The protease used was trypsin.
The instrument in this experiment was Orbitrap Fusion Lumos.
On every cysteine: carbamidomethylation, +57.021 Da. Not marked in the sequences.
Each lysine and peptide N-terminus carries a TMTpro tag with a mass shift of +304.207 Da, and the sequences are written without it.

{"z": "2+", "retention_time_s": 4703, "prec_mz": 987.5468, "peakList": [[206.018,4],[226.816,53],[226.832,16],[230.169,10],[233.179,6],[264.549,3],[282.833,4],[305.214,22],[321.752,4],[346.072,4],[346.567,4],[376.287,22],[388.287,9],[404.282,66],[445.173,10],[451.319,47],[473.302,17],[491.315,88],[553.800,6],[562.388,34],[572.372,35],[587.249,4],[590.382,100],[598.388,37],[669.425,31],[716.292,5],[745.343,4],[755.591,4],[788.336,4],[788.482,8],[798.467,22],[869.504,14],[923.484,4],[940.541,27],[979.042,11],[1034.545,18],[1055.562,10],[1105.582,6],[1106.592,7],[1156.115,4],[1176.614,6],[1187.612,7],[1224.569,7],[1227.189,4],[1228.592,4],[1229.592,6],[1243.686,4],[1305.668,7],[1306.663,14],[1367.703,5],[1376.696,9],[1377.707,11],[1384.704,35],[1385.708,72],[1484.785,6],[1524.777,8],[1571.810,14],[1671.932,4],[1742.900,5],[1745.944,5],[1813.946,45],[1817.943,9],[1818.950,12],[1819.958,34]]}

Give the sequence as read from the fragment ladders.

The precursor m/z of 987.5468 at charge 2+ translates to a neutral mass of 1973.079 Da.

With water plus a proton (19.018) as the starting point, the y ladder from the C-terminus reads:
y1 451.319: +432.301 = K(+304.21)
y2 598.388: +147.069 = F
y3 669.425: +71.037 = A
y4 798.467: +129.042 = E
y5 869.504: +71.037 = A
y6 940.541: +71.037 = A
y7 1055.562: +115.021 = D
y ion 1384.704: +329.142 = a gap (residues unknown)
The gap from the last y ion to the whole peptide (MH+) is 589.38, which corresponds to a gap (residues unknown)

b-ion ladder, read starting at the N-terminus, from a single proton (1.007):
b1 404.282: +403.275 = V with the terminal +304.21
b2 491.315: +87.033 = S
b3 590.382: +99.067 = V
b5 788.482: +198.100 = a gap that could be P + T
b7 1034.545: +246.063 = a gap that could be D + M
b8 1105.582: +71.037 = A
b9 1176.614: +71.032 = A
b10 1305.668: +129.054 = E
b11 1376.696: +71.028 = A
From the last b ion up to MH+ less water: 579.38 = a gap that could be F + K(+304.21)

The complement of y 1055.562 lies 131.05 from b 788.482: M

Together the steps give VSV(198.100 Da)MDAAEAFK, with each open stretch written as its mass.

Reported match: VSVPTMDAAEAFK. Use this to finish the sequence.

PT accounts for the 198.100 gap (calc. 198.100).
Calculated mass 1973.079 Da; observed 1973.079 Da.

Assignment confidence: near certain, 99%
Assigned peaks:
mz,ion
451.319,y1 +K
598.388,y2 +F
669.425,y3 +A
798.467,y4 +E
869.504,y5 +A
940.541,y6 +A
1055.562,y7 +D
1384.704,y10 +PTM
404.282,b1 +V
491.315,b2 +S
590.382,b3 +V
788.482,b5 +PT
1034.545,b7 +MD
1105.582,b8 +A
1176.614,b9 +A
1305.668,b10 +E
1376.696,b11 +A
473.302,b2-H2O
572.372,b3-H2O
376.287,a1
562.388,a3
445.173,internal-PTMD
587.249,internal-PTMDAA
305.214,intact tag
1106.592,b8 13C
1377.707,b11 13C